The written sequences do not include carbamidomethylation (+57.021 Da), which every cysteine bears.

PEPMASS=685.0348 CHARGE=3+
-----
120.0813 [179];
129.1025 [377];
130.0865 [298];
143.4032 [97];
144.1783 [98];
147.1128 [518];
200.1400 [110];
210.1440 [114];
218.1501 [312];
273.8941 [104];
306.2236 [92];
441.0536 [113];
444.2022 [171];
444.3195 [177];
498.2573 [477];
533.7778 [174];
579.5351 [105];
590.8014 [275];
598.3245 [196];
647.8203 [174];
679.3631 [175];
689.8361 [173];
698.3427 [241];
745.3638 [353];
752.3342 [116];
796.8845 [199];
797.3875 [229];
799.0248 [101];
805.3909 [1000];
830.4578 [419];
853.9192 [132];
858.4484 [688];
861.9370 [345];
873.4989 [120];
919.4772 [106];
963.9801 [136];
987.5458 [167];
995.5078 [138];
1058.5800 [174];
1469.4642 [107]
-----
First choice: ARMSELGIHANNTVDLLAK (prob. 0.99)
Modifications: none
Explained intensity: 81%
Taxon: Trichoplusia ni
Neutral mass: 2052.083 Da
Fragment matches: [(129.1025, "y1-H2O"), (130.0865, "y1-NH3"), (147.1128, "y1"), (200.1400, "y2-H2O"), (218.1501, "y2"), (444.3195, "y4"), (498.2573, "b9++"), (533.7778, "b10++"), (590.8014, "b11++"), (598.3245, "y11++"), (647.8203, "b12++"), (679.3631, "parent-NH3+++"), (689.8361, "b13-NH3++"), (698.3427, "b13++"), (745.3638, "b7"), (796.8845, "b15-NH3++"), (797.3875, "b15-NH3++ isotope"), (805.3909, "b15++"), (830.4578, "a8"), (858.4484, "b8"), (861.9370, "b16++"), (873.4989, "y8"), (987.5458, "y9"), (995.5078, "b9"), (1058.5800, "y10")]

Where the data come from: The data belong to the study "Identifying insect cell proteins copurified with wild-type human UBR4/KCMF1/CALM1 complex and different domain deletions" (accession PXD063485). Sampled organism(s): Trichoplusia ni. Sample details: strain: High Five cells; material: purified recombinant human UBR4/KCMF1/CALM1 complex with copurified insect proteins; extract: HisTrap affinity and size-exclusion purification. The protein sample was treated with trypsin for digestion. Fragmentation: HCD; instrument: Orbitrap Exploris 480.